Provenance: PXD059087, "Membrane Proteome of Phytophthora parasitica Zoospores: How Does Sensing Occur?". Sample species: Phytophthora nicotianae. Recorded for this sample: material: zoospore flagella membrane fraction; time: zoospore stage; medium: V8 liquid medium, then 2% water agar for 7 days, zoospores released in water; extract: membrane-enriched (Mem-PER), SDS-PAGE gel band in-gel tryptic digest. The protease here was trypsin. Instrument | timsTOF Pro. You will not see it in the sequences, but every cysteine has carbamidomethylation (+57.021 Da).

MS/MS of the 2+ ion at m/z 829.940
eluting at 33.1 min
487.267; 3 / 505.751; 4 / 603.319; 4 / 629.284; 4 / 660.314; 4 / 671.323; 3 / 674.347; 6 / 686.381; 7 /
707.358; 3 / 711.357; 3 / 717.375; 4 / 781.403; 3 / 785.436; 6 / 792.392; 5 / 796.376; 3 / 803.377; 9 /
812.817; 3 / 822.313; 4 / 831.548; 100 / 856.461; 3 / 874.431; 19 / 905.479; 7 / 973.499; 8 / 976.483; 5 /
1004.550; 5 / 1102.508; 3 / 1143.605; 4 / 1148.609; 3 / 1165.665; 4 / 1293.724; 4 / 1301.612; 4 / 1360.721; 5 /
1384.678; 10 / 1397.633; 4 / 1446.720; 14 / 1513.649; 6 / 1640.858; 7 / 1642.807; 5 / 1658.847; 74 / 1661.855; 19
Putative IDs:
1. VISDTGLVAEAEALDR [high]
Elemental formula: C70H119N19O27
Monoisotopic mass: 1657.8523 Da
Backbone bonds with an ion: 7 of 15
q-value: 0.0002
Neutral mass: 1657.865 Da
Residues whose order the peaks leave open: V1-I2, S3-T5, G6-L7, E12-R16
Fragment assignments: y5+ 603.319 | y13-H2O++ 671.323 | y6+ 674.347 | b7+ 686.381 | b8+ 785.436 | y7+ 803.377 | b9+ 856.461 | y8+ 874.431 | y9+ 973.499 | y11+ 1143.605 | y14+ 1446.720